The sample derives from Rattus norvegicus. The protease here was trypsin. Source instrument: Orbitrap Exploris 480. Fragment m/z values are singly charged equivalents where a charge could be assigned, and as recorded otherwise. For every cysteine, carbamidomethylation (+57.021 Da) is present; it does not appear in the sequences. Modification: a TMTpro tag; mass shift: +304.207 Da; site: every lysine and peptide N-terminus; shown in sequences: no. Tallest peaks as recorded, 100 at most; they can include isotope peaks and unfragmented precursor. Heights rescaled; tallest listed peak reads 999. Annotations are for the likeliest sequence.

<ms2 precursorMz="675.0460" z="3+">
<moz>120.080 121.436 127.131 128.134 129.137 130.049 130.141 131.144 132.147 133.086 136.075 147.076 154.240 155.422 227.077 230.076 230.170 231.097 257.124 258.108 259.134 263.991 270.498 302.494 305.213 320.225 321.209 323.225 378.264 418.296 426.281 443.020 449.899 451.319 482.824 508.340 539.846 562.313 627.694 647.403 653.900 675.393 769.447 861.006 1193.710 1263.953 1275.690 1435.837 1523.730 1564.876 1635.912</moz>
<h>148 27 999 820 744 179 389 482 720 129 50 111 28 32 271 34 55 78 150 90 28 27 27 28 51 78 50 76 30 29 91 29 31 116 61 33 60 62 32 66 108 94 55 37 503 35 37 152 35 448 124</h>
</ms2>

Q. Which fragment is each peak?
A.
* 127.131 = reporter ion
* 128.134 = reporter ion
* 129.137 = reporter ion
* 130.141 = reporter ion
* 131.144 = reporter ion
* 132.147 = reporter ion
* 147.076 = y1
* 230.076 = internal-ND
* 257.124 = y2-18
* 258.108 = y2-17
* 305.213 = intact tag
* 426.281 = b2^2
* 482.824 = b3^2
* 539.846 = b4^2
* 653.900 = b6^2
* 1193.710 = b5
* 1435.837 = b7
* 1564.876 = b8
* 1635.912 = b9

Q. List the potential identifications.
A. NKLNDLEEALQQ [confident]

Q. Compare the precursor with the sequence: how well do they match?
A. -4.0 ppm, based on a calculated m/z of 675.0487.

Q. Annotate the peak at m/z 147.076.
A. The signal at m/z 147.076 is annotated y1: the last residue (Q), charge 1+.